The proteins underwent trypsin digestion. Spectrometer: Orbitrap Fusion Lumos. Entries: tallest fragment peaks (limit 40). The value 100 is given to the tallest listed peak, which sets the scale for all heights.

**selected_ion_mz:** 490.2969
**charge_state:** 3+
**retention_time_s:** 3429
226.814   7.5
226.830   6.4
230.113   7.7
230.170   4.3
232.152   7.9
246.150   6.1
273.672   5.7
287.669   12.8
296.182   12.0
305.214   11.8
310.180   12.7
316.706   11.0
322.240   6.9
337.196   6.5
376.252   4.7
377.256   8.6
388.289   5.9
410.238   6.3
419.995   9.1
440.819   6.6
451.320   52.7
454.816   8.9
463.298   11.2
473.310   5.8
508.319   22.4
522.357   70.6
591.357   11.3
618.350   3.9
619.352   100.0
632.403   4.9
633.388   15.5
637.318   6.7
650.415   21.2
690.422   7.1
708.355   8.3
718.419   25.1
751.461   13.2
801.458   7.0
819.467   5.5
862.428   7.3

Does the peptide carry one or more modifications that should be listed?
Yep: a TMTpro tag on the N-terminus and a TMTpro tag on K7.

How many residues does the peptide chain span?
7 residues in total.

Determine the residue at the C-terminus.
Lysine, i.e. K.

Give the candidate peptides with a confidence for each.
{"(tmtpro)-WQVTQAK(tmtpro)": "99%"}

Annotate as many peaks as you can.
- 230.113: internal TQ
- 305.214: cleaved tag
- 451.320: y1
- 463.298: a1
- 522.357: y2
- 591.357: a2
- 619.352: b2
- 632.403: y3-H2O
- 633.388: y3-NH3
- 650.415: y3
- 690.422: a3
- 718.419: b3
- 751.461: y4
- 801.458: b4-H2O
- 819.467: b4

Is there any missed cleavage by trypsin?
Zero missed sites.

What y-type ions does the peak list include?
y1, y2, y3 and y4.